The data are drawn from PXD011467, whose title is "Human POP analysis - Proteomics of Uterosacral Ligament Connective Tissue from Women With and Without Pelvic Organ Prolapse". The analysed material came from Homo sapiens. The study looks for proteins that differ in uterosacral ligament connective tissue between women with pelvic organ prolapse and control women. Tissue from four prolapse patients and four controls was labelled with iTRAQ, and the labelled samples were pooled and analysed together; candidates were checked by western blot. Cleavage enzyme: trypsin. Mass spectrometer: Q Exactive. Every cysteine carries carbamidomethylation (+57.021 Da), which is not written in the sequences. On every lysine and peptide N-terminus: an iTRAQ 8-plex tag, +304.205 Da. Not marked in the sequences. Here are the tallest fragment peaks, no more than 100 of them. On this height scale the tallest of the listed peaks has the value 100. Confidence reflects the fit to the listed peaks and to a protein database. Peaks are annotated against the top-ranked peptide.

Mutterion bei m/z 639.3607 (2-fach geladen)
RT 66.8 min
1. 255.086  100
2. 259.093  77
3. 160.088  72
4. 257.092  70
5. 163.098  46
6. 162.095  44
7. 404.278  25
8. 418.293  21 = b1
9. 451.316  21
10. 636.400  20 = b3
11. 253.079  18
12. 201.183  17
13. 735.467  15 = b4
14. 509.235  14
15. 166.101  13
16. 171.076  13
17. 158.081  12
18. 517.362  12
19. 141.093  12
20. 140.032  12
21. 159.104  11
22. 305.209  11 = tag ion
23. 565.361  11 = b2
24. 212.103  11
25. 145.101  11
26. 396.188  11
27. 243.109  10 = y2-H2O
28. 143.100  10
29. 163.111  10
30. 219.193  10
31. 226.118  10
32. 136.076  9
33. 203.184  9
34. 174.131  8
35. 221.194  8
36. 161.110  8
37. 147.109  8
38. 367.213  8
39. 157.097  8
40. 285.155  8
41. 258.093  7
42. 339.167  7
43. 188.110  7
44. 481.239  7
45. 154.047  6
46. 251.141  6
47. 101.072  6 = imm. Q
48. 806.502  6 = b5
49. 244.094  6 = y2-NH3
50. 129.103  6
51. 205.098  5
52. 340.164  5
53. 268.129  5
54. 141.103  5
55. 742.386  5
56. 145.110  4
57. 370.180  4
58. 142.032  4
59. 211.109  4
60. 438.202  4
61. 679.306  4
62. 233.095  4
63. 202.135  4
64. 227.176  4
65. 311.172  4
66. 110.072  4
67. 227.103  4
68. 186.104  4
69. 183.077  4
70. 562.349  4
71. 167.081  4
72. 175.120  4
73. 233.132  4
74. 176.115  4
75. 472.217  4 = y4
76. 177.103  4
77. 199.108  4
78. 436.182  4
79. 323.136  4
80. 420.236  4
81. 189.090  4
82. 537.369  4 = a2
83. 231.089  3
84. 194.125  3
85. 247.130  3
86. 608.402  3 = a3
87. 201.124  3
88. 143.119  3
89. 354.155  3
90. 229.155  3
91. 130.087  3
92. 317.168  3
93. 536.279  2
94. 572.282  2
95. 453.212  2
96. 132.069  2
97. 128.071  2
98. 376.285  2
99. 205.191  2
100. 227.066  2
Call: LFAVAPNQN
Probability: 35%
Precursor neutral mass: 1276.707 Da